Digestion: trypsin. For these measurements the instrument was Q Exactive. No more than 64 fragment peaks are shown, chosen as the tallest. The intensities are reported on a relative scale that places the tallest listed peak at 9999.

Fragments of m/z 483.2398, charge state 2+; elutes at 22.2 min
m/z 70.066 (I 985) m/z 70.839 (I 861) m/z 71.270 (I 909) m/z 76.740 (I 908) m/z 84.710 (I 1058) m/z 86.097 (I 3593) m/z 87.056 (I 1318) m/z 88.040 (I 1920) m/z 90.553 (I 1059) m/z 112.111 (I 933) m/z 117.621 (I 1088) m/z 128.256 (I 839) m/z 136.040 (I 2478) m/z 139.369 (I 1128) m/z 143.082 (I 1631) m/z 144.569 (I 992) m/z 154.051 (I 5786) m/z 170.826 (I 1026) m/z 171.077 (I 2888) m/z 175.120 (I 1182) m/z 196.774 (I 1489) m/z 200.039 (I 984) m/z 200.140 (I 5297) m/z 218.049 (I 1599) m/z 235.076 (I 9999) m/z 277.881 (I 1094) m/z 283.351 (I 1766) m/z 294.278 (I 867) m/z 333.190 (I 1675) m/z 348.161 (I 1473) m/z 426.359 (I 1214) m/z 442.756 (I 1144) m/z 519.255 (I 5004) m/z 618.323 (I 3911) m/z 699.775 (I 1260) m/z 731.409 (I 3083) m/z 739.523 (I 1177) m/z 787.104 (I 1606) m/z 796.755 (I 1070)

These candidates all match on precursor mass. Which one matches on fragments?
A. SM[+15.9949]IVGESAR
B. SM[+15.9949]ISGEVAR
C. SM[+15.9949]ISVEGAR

A fits best. b and y ions with a match: 7 for A, 5 for B and 5 for C.

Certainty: almost certain, 99%
Peak identities:
- immonium L/I, 86.097
- b2-CH4SO, 171.077
- y1, 175.120
- b2, 235.076
- y3, 333.190
- b3, 348.161
- y5, 519.255
- y6, 618.323
- y7, 731.409